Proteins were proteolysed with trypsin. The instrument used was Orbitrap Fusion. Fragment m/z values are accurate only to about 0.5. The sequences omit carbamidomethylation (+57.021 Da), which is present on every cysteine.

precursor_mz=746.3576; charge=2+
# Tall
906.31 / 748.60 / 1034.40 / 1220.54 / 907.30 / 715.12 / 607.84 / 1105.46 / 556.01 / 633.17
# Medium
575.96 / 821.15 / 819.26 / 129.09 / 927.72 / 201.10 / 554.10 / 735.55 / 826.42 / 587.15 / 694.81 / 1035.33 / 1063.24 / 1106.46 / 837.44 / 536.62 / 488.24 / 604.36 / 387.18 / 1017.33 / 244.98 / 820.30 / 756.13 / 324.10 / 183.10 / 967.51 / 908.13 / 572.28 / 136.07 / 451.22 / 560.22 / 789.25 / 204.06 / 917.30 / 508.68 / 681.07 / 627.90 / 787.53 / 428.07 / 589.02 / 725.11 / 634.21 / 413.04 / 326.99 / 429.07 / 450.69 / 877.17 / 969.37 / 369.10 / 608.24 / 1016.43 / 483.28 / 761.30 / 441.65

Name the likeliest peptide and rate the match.
ASLDAQSWSELER (confidence 99%)

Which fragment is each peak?
369.10: b4-H2O | 387.18: b4 | 633.17: y5 | 634.21: y5 isotope | 819.26: y6 | 906.31: y7 | 907.30: y7 isotope | 1016.43: y8-H2O | 1017.33: y8-NH3 | 1034.40: y8 | 1035.33: y8 isotope | 1105.46: y9 | 1106.46: y9 isotope | 1220.54: y10

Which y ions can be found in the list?
y5, y6, y7, y8, y9 and y10.